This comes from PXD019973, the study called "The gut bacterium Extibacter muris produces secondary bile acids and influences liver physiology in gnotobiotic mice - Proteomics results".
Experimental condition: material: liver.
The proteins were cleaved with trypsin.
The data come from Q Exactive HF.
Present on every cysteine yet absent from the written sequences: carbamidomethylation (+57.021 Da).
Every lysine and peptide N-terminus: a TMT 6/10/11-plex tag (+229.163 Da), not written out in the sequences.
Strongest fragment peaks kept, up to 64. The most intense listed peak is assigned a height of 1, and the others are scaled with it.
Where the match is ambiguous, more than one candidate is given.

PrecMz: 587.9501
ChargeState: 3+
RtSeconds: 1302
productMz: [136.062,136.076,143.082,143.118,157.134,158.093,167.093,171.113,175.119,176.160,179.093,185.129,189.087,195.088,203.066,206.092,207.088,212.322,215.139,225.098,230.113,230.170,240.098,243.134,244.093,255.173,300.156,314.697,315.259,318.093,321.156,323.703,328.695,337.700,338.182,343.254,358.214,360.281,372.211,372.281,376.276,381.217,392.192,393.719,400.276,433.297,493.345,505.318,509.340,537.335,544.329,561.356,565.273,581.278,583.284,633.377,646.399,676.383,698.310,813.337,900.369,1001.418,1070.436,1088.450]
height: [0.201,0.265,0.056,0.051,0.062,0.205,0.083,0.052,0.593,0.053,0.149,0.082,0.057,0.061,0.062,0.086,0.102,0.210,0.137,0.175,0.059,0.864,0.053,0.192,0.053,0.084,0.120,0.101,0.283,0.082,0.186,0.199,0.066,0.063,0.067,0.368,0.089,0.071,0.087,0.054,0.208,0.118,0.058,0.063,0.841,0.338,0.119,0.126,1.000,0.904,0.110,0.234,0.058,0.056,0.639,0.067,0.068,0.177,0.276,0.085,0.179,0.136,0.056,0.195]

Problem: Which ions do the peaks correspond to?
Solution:
175.119	y1
338.182	y2
583.284	y5
698.310	y6
813.337	y7
900.369	y8
1001.418	y9
1088.450	y10
343.254	b1
400.276	b2
537.335	b3
337.700	b4 2+
381.217	b5 2+
158.093	y1-NH3
321.156	y2-NH3
392.192	y3-NH3
565.273	y5-H2O
1070.436	y10-H2O
328.695	b4-H2O 2+
372.211	b5-H2O 2+
581.278	b9-H2O 2+
315.259	a1
372.281	a2
509.340	a3
167.093	int GH-CO
189.087	int ST
195.088	int GH
203.066	int SD
207.088	int HS-H2O
225.098	int HS
318.093	int SDD
136.076	immonium Y
230.170	cleaved tag

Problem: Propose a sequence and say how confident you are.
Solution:
* IGHHSTSDDSSAYR [very strong, 99%]

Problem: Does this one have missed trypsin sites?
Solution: None present.

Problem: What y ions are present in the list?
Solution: y1, y2, y5, y6, y7, y8, y9 and y10.